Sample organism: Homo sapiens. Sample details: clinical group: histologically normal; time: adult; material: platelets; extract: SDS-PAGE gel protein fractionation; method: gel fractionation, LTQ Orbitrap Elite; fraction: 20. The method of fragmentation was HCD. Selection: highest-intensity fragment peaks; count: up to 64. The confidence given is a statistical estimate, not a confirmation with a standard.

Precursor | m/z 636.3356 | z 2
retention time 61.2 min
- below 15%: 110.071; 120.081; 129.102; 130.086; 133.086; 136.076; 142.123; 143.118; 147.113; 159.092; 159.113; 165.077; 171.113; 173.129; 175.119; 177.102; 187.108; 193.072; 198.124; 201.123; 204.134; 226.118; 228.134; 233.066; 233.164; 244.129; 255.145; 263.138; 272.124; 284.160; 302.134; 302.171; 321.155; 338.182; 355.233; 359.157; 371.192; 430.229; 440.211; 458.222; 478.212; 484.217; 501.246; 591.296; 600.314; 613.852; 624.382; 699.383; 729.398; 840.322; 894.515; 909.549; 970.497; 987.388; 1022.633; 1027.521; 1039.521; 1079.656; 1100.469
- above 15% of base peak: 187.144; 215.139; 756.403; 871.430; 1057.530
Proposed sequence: TISVDGVVYYR (prob. 99%)
Modified residues: none
Chemical formula: C58H90N14O18
Calculated mass: 1270.6558 Da
Error: +0.7 ppm
Matched intensity: 76%
Bonds covered: 9 of 10
Protein: Stomatin (STOM, P27105)
Protein positions: 115-125
Protein's organism: Homo sapiens
Observed mass: 1270.657 Da
Fragment ions: 136.076 is immonium Y; 159.113 is int SV-CO; 173.129 is int IS-CO; 175.119 is y1; 187.108 is int SV; 187.144 is a2; 201.123 is int IS; 215.139 is b2; 263.138 is int VY; 272.124 is int VDG; 284.160 is b3-H2O; 302.134 is int SVD; 302.171 is b3; 321.155 is y2-NH3; 338.182 is y2; 359.157 is int SVDG; 371.192 is int VDGV; 484.217 is y3-NH3; 501.246 is y3; 600.314 is y4; 699.383 is y5; 756.403 is y6; 871.430 is y7; 970.497 is y8; 1039.521 is y9-H2O; 1057.530 is y9